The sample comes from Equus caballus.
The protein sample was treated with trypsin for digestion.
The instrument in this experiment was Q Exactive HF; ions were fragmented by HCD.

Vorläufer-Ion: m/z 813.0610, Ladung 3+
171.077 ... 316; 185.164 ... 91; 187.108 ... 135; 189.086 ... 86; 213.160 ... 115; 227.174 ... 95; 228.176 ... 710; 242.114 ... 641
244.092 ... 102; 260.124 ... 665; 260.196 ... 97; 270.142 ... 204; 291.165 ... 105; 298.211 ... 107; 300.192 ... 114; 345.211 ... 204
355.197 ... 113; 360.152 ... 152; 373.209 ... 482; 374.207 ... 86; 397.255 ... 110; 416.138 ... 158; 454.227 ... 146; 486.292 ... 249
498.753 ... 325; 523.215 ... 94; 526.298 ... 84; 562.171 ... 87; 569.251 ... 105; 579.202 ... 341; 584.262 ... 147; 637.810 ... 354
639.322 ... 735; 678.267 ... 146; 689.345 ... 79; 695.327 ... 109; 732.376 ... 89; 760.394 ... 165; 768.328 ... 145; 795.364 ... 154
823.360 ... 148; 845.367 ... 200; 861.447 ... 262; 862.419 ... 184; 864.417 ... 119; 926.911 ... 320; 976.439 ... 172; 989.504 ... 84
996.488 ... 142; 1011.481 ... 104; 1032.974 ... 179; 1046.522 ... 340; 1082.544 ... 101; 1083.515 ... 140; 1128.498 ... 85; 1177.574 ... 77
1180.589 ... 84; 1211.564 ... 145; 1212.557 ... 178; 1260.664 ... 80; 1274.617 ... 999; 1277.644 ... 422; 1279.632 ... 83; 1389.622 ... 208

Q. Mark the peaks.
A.
1274.617 y(11)
260.124 b(3)
242.114 b(3)-18
373.209 b(4)
637.810 y(11)^2+
1046.522 y(9)
926.911 y(16)^2+
171.077 b(2)-18
861.447 y(7)
486.292 b(5)
1389.622 y(12)
345.211 a(4)
845.367 y(15)^2+
1032.974 y(18)^2+
976.439 y(17)^2+
760.394 y(6)
416.138 GDQD internal
213.160 IV internal
355.197 b(4)-18
397.255 y(3)
695.327 y(12)^2+
298.211 ALI internal
244.092 DQ internal
260.196 y(2)
227.174 LI internal
185.164 IV-28 internal
189.086 b(2)
989.504 y(8)
526.298 y(4)
1177.574 y(10)

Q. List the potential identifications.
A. TSALIVYGDQDPMGQTSFEHLK
Probability correct: 99%
Other contenders: -

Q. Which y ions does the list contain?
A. y2, y3, y4, y6, y7, y8, y9, y10, y11, y12, y15, y16, y17 and y18.

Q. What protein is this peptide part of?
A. Abhydrolase domain containing 14B (ABHD14B, A0A9L0TRM9), residues 196 to 217.

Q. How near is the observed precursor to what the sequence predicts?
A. Calculated m/z: 813.0617; error: -0.8 ppm.

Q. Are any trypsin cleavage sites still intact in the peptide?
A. It has none.